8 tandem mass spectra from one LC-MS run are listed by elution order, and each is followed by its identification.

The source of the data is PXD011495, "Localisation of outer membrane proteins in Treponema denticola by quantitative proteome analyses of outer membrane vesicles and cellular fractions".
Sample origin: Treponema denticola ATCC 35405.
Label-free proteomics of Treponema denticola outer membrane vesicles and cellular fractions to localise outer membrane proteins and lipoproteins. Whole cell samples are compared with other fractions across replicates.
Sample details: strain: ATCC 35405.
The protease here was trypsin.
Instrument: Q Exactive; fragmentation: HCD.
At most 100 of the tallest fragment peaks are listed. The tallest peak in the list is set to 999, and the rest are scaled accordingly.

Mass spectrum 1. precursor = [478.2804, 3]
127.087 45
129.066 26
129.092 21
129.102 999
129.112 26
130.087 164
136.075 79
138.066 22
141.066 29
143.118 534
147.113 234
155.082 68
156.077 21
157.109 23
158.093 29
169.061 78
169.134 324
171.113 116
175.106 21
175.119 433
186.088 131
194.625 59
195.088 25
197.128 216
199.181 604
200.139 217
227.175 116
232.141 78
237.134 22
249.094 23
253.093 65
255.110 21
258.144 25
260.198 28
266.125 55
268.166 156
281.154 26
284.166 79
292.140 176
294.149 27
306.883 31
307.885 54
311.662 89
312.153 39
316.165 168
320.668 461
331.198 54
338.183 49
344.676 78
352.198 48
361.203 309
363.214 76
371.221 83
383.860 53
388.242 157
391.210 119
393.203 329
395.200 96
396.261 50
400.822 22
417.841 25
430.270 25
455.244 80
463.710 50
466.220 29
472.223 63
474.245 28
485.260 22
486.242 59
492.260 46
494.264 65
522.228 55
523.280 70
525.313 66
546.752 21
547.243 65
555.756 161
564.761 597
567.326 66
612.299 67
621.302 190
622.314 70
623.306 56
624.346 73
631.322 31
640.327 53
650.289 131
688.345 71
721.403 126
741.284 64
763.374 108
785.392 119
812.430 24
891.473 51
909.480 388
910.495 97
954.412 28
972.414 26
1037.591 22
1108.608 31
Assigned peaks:
y1 +K: 147.11
y2 +I: 260.20
y4 +HQ: 525.31
y7 +GTE: 812.43
y8 +P: 909.48
y8 2+: 455.24
y10 +AK: 1108.61
b4: 396.26
y1-H2O: 129.10
y1-NH3: 130.09
y8-H2O: 891.47
Proposed peptides:
1. KPVAKPGTEHQIK - fairly confident
Mods: none; Calculated monoisotopic mass: 1431.8198 Da; Bonds covered: 7 of 12

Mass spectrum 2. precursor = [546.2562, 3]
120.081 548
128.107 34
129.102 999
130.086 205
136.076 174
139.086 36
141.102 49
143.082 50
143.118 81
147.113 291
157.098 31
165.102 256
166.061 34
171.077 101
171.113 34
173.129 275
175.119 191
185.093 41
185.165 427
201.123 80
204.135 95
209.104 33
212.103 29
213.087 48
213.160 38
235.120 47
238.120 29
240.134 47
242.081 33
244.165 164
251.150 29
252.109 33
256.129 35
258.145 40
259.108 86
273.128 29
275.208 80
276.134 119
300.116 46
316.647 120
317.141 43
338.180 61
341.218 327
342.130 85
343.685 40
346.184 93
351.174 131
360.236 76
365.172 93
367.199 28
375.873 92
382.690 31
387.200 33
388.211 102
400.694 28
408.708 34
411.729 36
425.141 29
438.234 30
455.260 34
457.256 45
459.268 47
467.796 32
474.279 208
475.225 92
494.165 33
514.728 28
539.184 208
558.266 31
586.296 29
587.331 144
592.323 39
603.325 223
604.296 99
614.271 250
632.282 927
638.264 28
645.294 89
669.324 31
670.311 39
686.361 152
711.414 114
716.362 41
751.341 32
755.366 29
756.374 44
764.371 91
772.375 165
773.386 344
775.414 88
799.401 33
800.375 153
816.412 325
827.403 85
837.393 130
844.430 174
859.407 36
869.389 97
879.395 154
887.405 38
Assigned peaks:
y1 +K: 147.11
y3 +GR: 360.24
y4 +N: 474.28
y5 +E: 603.33
y7 +SM[+15.9949]: 837.39
b2 +C[+57.0215]R: 317.14
b4 2+ +ID: 273.13
b5 +S: 632.28
b5 2+: 316.65
b6 2+ +P: 365.17
b7 +A: 800.38
b7 2+: 400.69
b8 +S: 887.41
y1-H2O: 129.10
y1-NH3: 130.09
y4-NH3: 457.26
y5-NH3: 586.30
y6-CH4SO: 686.36
y8-CH4SO: 844.43
b2-NH3: 300.12
b5-H2O: 614.27
b8-H2O: 869.39
a7: 772.38
a8: 859.41
internal SPA-H2O: 238.12
internal SPA: 256.13
Proposed peptides:
1. C[+57.0215]RIDSPASM[+15.9949]ENGRK - confident
Mods: carbamidomethylation on C1 and oxidation on M9; Calculated monoisotopic mass: 1635.7457 Da; Bonds covered: 10 of 13

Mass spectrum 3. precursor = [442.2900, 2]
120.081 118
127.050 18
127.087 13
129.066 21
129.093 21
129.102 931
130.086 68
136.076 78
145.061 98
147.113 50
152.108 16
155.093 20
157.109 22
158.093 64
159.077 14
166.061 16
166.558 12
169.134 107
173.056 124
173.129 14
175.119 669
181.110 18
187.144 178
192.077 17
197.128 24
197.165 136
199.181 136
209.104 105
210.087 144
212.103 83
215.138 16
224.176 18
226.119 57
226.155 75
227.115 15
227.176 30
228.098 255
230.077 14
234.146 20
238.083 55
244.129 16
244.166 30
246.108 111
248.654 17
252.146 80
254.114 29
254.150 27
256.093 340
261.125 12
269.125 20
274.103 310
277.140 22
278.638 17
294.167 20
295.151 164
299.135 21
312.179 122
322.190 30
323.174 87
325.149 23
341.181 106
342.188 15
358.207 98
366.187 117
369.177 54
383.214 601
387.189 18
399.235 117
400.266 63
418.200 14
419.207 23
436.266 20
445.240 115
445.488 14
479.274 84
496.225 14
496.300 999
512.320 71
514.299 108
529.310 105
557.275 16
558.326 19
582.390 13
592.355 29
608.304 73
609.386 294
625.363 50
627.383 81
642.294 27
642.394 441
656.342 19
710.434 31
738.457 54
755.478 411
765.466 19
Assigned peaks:
y1 +K: 147.11
y2 +P: 244.17
y3 +R: 400.27
y4 +E: 529.31
y5 +L: 642.39
y6 +L: 755.48
y1-H2O: 129.10
y1-NH3: 130.09
y2-H2O: 226.16
y5-NH3: 625.36
y6-NH3: 738.46
b2-H2O: 224.18
b4-NH3 2+: 234.15
Proposed peptides:
1. KLLERPK - fairly confident
Mods: none; Calculated monoisotopic mass: 882.5651 Da; Bonds covered: 6 of 6

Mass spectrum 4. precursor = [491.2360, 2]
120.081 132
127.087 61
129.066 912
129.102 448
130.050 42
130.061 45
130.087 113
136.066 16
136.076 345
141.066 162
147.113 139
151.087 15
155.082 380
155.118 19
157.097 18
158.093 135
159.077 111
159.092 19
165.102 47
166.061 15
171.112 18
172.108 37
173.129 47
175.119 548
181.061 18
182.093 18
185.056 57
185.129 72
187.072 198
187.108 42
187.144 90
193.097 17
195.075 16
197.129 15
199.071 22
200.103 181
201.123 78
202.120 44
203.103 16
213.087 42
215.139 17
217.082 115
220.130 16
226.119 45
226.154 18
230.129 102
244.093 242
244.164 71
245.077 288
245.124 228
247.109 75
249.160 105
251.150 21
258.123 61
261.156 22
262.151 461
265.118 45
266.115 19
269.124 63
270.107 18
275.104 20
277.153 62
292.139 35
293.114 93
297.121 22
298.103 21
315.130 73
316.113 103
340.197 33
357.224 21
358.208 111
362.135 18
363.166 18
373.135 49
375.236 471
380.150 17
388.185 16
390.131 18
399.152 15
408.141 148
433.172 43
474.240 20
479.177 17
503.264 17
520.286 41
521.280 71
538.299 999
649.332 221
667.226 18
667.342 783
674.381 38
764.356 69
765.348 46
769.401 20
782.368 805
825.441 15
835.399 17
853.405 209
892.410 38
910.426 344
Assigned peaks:
y1 +R: 175.12
y2 +S: 262.15
y3 +L: 375.24
y4 +Y: 538.30
y5 +E: 667.34
y6 +D: 782.37
y7 +A: 853.41
y8 +G: 910.43
b2 +AG: 129.07
b3 +A: 200.10
b4 +D: 315.13
y1-NH3: 158.09
y2-NH3: 245.12
y3-H2O: 357.22
y3-NH3: 358.21
y4-H2O: 520.29
y5-H2O: 649.33
y6-H2O: 764.36
y6-NH3: 765.35
y7-H2O: 835.40
y8-H2O: 892.41
b3-H2O: 182.09
b4-H2O: 297.12
a3: 172.11
internal AD-CO: 159.08
internal LS-CO: 173.13
internal AD: 187.07
internal LS: 201.12
internal DE-CO: 217.08
internal GAD: 244.09
internal DE: 245.08
internal YL-CO: 249.16
internal EY-CO: 265.12
internal EY-H2O: 275.10
internal YL: 277.15
internal EY: 293.11
internal ADE-H2O: 298.10
internal ADE: 316.11
internal GADE: 373.14
internal DEY-H2O: 390.13
internal DEY: 408.14
internal ADEY: 479.18
imm. Y: 136.08
Proposed peptides:
1. AGADEYLSR - confident
Mods: none; Calculated monoisotopic mass: 980.4563 Da; Bonds covered: 8 of 8

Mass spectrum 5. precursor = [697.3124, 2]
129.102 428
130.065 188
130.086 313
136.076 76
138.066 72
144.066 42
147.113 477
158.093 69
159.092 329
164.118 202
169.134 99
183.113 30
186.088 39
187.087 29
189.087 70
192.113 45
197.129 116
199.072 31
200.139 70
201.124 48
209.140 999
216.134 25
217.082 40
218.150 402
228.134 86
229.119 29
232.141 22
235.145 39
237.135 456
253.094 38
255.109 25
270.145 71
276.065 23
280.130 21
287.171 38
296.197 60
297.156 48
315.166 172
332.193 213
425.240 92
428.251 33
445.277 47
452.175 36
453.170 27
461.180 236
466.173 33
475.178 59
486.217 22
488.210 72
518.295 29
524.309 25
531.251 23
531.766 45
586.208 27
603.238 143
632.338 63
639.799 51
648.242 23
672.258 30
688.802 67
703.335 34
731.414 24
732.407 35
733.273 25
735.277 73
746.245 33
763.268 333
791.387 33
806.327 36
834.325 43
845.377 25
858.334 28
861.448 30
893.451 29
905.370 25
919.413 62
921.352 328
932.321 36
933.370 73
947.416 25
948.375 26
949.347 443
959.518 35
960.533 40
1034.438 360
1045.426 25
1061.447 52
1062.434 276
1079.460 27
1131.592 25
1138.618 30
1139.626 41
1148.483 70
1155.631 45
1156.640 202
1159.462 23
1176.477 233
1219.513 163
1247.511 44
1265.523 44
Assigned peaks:
y1 +K: 147.11
y2 +A: 218.15
y3 +N: 332.19
y4 +L: 445.28
y6 +C[+57.0215]W: 791.39
y8 2+ +RD: 531.77
y10 2+ +TD: 639.80
b2 +DT: 217.08
b4 +DR: 488.21
b5 +D: 603.24
b6 +C[+57.0215]: 763.27
b7 +W: 949.35
b7 2+: 475.18
b8 +L: 1062.43
b9 +N: 1176.48
b10 +A: 1247.51
y1-H2O: 129.10
y1-NH3: 130.09
y2-H2O: 200.14
y2-NH3: 201.12
y3-NH3: 315.17
y4-NH3: 428.25
b2-H2O: 199.07
b5-NH3: 586.21
b6-NH3: 746.25
b7-NH3: 932.32
b7-H2O 2+: 466.17
a2: 189.09
a6: 735.28
a7: 921.35
a8: 1034.44
a9: 1148.48
a10: 1219.51
precursor-NH3 2+: 688.80
internal NA-CO: 158.09
internal NA: 186.09
internal LN: 228.13
internal DC[+57.0215]: 276.07
imm. W: 159.09
Proposed peptides:
1. DTDRDC[+57.0215]WLNAK - confident
Mods: carbamidomethylation on C6; Calculated monoisotopic mass: 1392.6092 Da; Bonds covered: 10 of 10
Looks chimeric with: HVPVVEVNGNTVK, charge 2, m/z 696.39; its peaks: b2 237.14, y5 518.30, y6 632.34, y9 959.52, y11 1155.63

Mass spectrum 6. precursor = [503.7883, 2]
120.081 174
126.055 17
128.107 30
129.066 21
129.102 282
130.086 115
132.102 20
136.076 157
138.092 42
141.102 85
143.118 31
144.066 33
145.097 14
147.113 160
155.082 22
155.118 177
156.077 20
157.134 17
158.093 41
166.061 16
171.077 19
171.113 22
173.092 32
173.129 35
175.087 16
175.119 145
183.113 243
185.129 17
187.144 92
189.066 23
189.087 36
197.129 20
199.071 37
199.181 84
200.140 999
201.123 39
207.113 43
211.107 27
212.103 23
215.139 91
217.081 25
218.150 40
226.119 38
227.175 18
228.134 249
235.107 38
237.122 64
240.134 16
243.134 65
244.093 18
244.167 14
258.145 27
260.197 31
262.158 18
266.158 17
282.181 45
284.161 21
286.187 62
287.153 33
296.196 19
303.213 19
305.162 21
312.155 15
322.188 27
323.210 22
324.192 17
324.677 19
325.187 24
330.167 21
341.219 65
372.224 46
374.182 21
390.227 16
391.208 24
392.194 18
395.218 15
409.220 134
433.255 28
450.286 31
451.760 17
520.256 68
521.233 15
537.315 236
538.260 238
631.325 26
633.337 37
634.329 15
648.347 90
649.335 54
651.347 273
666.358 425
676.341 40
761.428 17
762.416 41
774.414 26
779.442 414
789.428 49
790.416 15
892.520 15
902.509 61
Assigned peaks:
y1 +K: 147.11
y2 +R: 303.21
y3 +F: 450.29
y4 +S: 537.32
y5 +E: 666.36
y6 +I: 779.44
y6 2+: 390.23
y7 +L: 892.52
b2 +NL: 228.13
b3 +I: 341.22
y1-H2O: 129.10
y1-NH3: 130.09
y2-NH3: 286.19
y3-NH3: 433.26
y5-H2O: 648.35
y5-NH3: 649.34
y5-H2O 2+: 324.68
y6-H2O: 761.43
y6-NH3: 762.42
b2-NH3: 211.11
b3-H2O: 323.21
b3-NH3: 324.19
a2: 200.14
internal ES-CO: 189.09
internal ES-H2O: 199.07
internal LI-CO: 199.18
internal SF-CO: 207.11
internal IE-CO: 215.14
internal ES: 217.08
internal LI: 227.18
internal SF: 235.11
internal IE: 243.13
internal IES-H2O: 312.16
internal IES: 330.17
internal SFR: 391.21
internal ESFR: 520.26
imm. F: 120.08
Proposed peptides:
1. NLIESFRK - confident
Mods: none; Calculated monoisotopic mass: 1005.5607 Da; Bonds covered: 7 of 7

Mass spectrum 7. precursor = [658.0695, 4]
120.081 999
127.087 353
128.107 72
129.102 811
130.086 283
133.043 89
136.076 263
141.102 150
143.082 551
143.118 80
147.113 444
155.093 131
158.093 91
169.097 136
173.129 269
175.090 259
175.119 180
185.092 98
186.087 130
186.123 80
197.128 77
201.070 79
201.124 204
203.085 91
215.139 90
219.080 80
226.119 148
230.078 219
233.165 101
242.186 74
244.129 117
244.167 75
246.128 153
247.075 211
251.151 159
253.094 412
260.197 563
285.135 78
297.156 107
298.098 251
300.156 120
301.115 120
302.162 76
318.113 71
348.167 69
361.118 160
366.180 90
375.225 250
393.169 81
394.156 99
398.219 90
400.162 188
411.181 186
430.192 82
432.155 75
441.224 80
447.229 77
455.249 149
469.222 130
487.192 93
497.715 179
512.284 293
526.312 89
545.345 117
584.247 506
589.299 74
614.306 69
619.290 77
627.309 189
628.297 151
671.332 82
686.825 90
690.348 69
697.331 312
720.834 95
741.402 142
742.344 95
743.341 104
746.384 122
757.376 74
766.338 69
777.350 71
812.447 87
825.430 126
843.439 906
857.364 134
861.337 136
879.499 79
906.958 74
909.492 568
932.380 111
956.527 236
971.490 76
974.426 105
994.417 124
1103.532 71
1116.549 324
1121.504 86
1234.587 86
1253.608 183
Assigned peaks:
y1 +K: 147.11
y2 +L: 260.20
y3 +D: 375.23
y4 +H: 512.28
y6 +SF: 746.38
y7 +P: 843.44
y8 +L: 956.53
y9 +C[+57.0215]: 1116.55
y10 +H: 1253.61
y10 2+: 627.31
y15 2+: 906.96
b2 +AA: 143.08
b9: 932.38
y1-H2O: 129.10
y1-NH3: 130.09
y2-H2O: 242.19
y7-H2O: 825.43
a3: 246.13
internal DAI: 300.16
internal DNA: 301.12
internal AMD: 318.11
internal MDN: 361.12
internal HDL: 366.18
internal FLH: 398.22
internal FHD: 400.16
internal LHC[+57.0215]: 411.18
internal ADKD: 430.19
internal AMDN: 432.16
internal PSFH: 469.22
internal SFHD: 487.19
internal PSFHD: 584.25
internal PSFHDL: 697.33
imm. F: 120.08
imm. C(cam): 133.04
Proposed peptides:
1. AAMDNADKDAIFLHC[+57.0215]LPSFHDLK - confident
Mods: carbamidomethylation on C15; Calculated monoisotopic mass: 2628.2465 Da; Bonds covered: 12 of 22

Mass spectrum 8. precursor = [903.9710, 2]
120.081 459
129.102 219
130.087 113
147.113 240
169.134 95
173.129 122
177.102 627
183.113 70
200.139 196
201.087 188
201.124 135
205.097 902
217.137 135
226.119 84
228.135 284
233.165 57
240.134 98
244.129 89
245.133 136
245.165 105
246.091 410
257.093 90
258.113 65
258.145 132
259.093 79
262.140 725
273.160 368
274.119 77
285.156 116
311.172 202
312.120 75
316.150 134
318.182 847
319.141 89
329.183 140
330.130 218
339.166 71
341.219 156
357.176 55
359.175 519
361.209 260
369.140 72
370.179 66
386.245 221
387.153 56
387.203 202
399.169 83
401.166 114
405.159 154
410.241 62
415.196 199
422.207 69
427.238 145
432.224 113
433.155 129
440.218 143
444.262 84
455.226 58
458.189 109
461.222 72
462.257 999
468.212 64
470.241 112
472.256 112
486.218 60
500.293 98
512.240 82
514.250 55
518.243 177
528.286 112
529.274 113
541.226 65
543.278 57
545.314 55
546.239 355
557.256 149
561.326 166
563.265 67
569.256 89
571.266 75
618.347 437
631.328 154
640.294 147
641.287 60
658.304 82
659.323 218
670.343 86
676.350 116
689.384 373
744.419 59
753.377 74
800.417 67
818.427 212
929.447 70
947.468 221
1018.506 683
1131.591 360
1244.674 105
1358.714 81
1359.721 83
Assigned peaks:
y1 +K: 147.11
y2 +D: 262.14
y3 +V: 361.21
y4 +T: 462.26
y5 +V: 561.33
y6 +G: 618.35
y7 +A: 689.38
y8 +E: 818.43
y9 +E: 947.47
y10 +A: 1018.51
y11 +I: 1131.59
y12 +L: 1244.67
y13 +N: 1358.71
b2 +GF: 205.10
b3 +L: 318.18
b5 +MN: 563.27
b6 +L: 676.35
y1-H2O: 129.10
y1-NH3: 130.09
y2-H2O: 244.13
y8-H2O: 800.42
b5-NH3: 546.24
b6-NH3: 659.32
a2: 177.10
internal VT-CO: 173.13
internal VT-H2O: 183.11
internal NL-CO: 200.14
internal AE: 201.09
internal VT: 201.12
internal LM-CO: 217.14
internal NL: 228.14
internal GVT-H2O: 240.13
internal LM: 245.13
internal MN: 246.09
internal GVT: 258.15
internal EE: 259.09
internal AEE-H2O: 312.12
internal TVD: 316.15
internal AGVT: 329.18
internal AEE: 330.13
internal NLI: 341.22
internal EAGV: 357.18
internal LMN: 359.18
internal EEAG: 387.15
internal AEEA: 401.17
internal LMNL: 472.26
imm. F: 120.08
y13 isotope: 1359.72
Proposed peptides:
1. GFLMNLIAEEAGVTVDK - confident
Mods: none; Calculated monoisotopic mass: 1805.9233 Da; Bonds covered: 15 of 16